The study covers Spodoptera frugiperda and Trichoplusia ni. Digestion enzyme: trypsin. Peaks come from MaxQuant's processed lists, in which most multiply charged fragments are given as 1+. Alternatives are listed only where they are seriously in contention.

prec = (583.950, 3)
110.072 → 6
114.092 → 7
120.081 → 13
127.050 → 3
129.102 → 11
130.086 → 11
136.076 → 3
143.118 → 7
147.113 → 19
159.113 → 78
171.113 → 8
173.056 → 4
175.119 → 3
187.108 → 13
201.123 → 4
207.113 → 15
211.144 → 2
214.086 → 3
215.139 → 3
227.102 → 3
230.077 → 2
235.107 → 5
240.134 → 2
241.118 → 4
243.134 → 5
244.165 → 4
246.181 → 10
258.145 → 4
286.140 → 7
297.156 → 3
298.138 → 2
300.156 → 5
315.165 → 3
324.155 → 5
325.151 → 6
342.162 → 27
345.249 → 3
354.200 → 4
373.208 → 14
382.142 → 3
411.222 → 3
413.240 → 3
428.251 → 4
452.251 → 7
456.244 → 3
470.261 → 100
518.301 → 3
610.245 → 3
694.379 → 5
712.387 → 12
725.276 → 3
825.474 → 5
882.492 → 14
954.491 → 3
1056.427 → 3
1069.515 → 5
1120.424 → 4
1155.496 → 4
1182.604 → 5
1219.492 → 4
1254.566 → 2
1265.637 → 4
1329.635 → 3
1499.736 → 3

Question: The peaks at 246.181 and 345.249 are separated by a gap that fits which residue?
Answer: The observed gap, 99.068, agrees with the residue mass of valine (V), 99.068.

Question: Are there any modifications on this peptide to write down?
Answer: Yes. Modification(s): oxidation on M5.

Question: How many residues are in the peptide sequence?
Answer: The peptide is 15 residues long.

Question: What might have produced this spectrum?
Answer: SVSFM[+15.9949]LDDHEEVVVK
Probability: 99%
Also possible: none

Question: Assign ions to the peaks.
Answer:
m/z 159.113: a2
m/z 147.113: y1
m/z 120.081: immonium F
m/z 187.108: b2
m/z 130.086: y1-NH3
m/z 129.102: y1-H2O
m/z 246.181: y2
m/z 110.072: immonium H
m/z 1182.604: y10
m/z 1069.515: y9
m/z 1265.637: y11-CH4SO
m/z 1329.635: y11
m/z 1499.736: y13-CH4SO
m/z 382.142: internal-SFM[+15.9949]
m/z 954.491: y8
m/z 345.249: y3

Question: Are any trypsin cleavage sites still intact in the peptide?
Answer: It has none.